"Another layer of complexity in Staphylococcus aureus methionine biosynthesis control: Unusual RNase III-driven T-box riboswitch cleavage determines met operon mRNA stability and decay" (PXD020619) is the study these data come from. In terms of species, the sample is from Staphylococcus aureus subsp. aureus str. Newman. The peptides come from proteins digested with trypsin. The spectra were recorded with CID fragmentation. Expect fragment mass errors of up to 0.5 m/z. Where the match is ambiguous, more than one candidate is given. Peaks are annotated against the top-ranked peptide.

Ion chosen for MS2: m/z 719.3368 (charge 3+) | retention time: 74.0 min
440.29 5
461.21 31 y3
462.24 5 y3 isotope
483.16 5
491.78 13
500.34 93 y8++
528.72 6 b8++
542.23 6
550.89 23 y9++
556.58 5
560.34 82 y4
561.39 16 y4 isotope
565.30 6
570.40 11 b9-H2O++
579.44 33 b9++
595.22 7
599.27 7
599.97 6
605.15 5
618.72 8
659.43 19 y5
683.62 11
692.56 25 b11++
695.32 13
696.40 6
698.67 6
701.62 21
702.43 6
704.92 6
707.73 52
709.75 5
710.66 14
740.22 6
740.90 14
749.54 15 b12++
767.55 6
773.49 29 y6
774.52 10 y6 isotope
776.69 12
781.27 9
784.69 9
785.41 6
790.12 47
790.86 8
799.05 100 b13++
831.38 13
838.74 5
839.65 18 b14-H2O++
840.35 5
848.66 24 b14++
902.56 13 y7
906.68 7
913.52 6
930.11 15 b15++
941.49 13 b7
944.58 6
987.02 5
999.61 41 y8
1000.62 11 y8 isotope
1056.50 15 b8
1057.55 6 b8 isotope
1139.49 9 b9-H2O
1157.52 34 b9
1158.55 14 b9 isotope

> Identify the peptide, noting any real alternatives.
YYQHEGYDTPENVVYIR[Label:13C(6)15N(4)]
Reliability: high
Competing matches: n/a

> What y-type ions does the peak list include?
y3, y4, y5, y6, y7, y8 and y9.

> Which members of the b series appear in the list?
b7, b8, b9, b11, b12, b13, b14 and b15.